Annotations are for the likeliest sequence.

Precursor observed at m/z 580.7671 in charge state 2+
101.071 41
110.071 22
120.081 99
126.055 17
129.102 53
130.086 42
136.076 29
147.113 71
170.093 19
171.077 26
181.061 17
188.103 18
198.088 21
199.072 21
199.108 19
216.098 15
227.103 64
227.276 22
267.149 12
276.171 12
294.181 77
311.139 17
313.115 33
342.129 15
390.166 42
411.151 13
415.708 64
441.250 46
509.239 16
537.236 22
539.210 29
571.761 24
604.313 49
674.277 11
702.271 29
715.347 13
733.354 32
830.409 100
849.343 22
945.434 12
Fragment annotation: {"y1 +K": 147.113, "y2 +F": 294.181, "y3 +F": 441.250, "y4 +Y": 604.313, "y5 +E": 733.354, "y6 +P": 830.409, "y6^2": 415.708, "y7 +D": 945.434, "b2 +QS": 216.098, "y1-H2O": 129.102, "y1-NH3": 130.086, "y2-H2O": 276.171, "y5-H2O": 715.347, "b2-H2O": 198.088, "b2-NH3": 199.072, "b3-H2O": 313.115, "b4-NH3": 411.151, "b5-H2O": 539.210, "b6-H2O": 702.271, "b7-H2O": 849.343, "a1": 101.071, "a2": 188.103, "prec-H2O^2": 571.761, "int(PE-CO)": 199.108, "int(PE)": 227.103, "int(YF)": 311.139, "int(DPE)": 342.129, "int(PEY)": 390.166, "int(PEYF)": 537.236, "Imm-F": 120.081, "Imm-Y": 136.076}
Best hit: QSDPEYFFK - 99%
Formula: C55H73N11O17
Calculated mass: 1159.5186 Da
Mass error: +0.9 ppm
Intensity explained: 88%
Backbone bonds with an ion: 7 of 8
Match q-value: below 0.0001
Measured neutral mass: 1159.520 Da
Residues whose order the peaks leave open: Q1-S2

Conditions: The digest was prepared with trypsin. Fragmented by HCD.